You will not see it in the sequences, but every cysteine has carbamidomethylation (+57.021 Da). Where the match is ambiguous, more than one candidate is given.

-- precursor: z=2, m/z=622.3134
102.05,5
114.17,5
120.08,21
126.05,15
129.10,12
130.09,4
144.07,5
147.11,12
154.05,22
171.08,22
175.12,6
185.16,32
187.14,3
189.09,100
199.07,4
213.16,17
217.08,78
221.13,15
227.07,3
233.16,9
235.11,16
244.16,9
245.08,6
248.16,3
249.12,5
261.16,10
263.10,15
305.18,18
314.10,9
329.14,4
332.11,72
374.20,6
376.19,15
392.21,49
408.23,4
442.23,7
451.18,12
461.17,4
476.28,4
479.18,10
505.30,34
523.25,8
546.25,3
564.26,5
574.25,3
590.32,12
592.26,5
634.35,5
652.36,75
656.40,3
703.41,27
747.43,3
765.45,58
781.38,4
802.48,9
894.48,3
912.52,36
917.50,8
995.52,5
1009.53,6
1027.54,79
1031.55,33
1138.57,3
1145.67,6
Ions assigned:
102.05 imm. E
120.08 imm. F
129.10 y1-H2O
130.09 y1-NH3
147.11 y1
189.09 a2
199.07 b2-H2O
217.08 b2
227.07 ED-H2O internal
233.16 FL-CO internal
235.11 DF-CO internal
245.08 ED internal
248.16 y2
261.16 FL internal
263.10 DF internal
305.18 y3
314.10 b3-H2O
332.11 b3
374.20 y4-H2O
376.19 DFL internal
392.21 y4
408.23 FLF internal
451.18 a4
461.17 b4-H2O
479.18 b4
505.30 y5
523.25 DFLF internal
564.26 a5
574.25 b5-H2O
592.26 b5
634.35 y6-H2O
652.36 y6
747.43 y7-H2O
765.45 y7
912.52 y8
1009.53 y9-H2O
1027.54 y9
1138.57 y10-H2O
Suggested sequence: SEDFLFISGTK, 99%
Error: -0.8 ppm; Intensity explained: 74%; Cleavages seen: 9 of 10; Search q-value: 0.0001; Species: Marchantia polymorpha; Measured neutral mass: 1242.612 Da; Order not shown by the fragments: S1-E2

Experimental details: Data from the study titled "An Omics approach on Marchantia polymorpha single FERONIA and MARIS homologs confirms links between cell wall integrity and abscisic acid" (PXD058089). The analysed material came from Marchantia polymorpha. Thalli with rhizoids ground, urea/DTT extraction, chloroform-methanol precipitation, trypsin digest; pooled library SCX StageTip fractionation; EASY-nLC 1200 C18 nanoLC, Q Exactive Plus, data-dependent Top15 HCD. The sample: run type: fraction series; material: thallus with rhizoids; pooled conditions: Tak-1, Tak-2, Mpfer-1, Mpmri-1; extract: strong cation exchange fractionation; fraction: SCX fraction 6. Protein digestion was performed with trypsin. The mass spectrometer used was Q Exactive Plus, with HCD as the fragmentation method.